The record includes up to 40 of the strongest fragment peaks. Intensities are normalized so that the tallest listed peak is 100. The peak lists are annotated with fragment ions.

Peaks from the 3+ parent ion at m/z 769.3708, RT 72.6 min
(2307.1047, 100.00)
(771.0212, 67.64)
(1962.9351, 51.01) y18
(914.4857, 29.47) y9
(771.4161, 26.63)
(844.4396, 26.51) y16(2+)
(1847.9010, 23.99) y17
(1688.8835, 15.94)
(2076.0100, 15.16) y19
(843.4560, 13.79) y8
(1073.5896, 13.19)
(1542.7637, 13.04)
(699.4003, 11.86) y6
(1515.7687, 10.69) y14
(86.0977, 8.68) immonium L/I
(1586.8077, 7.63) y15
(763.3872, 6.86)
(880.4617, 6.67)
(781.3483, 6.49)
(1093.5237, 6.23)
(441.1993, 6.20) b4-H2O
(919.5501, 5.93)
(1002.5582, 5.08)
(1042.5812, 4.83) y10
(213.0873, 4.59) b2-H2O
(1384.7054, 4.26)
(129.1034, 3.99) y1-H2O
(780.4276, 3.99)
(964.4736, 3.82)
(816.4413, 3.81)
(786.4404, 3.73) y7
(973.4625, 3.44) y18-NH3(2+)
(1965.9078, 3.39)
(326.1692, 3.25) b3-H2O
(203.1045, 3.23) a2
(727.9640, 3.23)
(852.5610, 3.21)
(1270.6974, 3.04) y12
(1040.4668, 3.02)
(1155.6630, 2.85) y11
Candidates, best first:
#1 ETLDC(+57.02)TAMNDLKAGSPVNLEK [firm, 99%]
Modified residues: carbamidomethylation on C5
Molecular formula: C95H160N26O36S2
Calculated monoisotopic mass: 2305.0930 Da
Share of listed intensity explained: 44%
Backbone bonds with an ion: 13 of 20
Observed mass: 2305.091 Da
Residues whose order the peaks leave open: E1-T2, M8-N9, P16-K21

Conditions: Taxon: Pseudomonas fluorescens. Recorded for this sample: material: cells; medium: BHI broth; time: 24 h growth; extract: whole-cell lysate, tryptic digest. Proteins were subjected to digestion with trypsin. The instrument was TripleTOF 6600.